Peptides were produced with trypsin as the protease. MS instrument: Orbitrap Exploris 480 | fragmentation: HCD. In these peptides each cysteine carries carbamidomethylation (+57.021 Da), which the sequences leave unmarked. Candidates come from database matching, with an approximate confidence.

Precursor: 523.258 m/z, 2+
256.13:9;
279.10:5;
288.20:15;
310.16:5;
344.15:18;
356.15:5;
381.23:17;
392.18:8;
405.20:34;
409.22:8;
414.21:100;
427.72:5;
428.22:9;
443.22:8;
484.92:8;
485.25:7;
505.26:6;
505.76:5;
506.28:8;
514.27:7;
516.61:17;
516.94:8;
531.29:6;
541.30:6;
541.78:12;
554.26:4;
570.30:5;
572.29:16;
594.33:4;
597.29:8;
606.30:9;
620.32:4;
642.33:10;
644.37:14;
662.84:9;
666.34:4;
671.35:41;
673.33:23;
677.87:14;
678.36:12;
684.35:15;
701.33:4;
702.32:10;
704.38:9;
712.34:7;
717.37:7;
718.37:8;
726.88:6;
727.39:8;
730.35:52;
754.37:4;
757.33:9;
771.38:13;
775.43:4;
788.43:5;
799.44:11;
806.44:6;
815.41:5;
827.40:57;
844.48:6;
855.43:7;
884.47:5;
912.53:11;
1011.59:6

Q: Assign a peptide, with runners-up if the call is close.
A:
#1 FAPGTYSFR [high, 99%]

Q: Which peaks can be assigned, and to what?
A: int PGT at 256.13, y7-18^2 at 405.20, y3 at 409.22, y7^2 at 414.21, y4 at 572.29, y5 at 673.33, y6-18 at 712.34, y6 at 730.35, y7 at 827.40
Probably mixed in: KLSPEEIENFPHK (3+), giving y3 at 381.23, y5 at 642.33, b6 at 684.35, y6 at 771.38, y7 at 884.47